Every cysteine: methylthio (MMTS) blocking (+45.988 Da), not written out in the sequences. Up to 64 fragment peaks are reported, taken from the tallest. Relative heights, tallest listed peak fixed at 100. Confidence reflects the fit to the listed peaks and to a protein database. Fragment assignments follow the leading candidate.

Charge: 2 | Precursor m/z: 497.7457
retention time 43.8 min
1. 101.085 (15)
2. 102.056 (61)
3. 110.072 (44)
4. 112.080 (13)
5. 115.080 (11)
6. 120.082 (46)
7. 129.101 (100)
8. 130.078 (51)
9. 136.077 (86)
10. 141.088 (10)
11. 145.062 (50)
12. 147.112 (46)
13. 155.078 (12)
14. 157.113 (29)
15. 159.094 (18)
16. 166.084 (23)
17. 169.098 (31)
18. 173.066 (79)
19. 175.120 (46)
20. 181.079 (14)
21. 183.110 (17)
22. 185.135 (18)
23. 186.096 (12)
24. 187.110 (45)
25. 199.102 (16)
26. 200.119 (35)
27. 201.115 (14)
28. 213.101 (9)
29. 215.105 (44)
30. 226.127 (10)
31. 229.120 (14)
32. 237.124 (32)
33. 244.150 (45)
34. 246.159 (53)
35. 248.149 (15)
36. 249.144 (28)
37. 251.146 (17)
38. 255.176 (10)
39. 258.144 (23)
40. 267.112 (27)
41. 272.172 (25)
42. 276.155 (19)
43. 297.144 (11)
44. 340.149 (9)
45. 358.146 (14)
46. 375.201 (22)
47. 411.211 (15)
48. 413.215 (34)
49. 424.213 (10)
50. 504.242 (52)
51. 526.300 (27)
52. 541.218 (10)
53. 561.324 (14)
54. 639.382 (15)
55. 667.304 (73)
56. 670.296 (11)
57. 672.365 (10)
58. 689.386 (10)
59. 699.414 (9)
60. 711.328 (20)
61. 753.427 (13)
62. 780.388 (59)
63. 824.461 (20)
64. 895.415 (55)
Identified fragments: 102.056 -> E immonium | 136.077 -> Y immonium | 175.120 -> y1 | 187.110 -> a2 | 215.105 -> b2 | 246.159 -> y2 | 375.201 -> y3 | 504.242 -> y4 | 667.304 -> y5 | 780.388 -> y6 | 895.415 -> y7
Candidates:
- VDLYEEAR | 0.99
Modifications: none
Elemental formula: C43H67N11O16
Monoisotopic mass: 993.4767 Da
Intensity explained: 33%
Order not fixed by the main ion series: none

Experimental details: The biological material was derived from Solanum tuberosum. Experimental condition: material: tuber tissue. Digestion protease: trypsin. The instrument in this experiment was Q Exactive.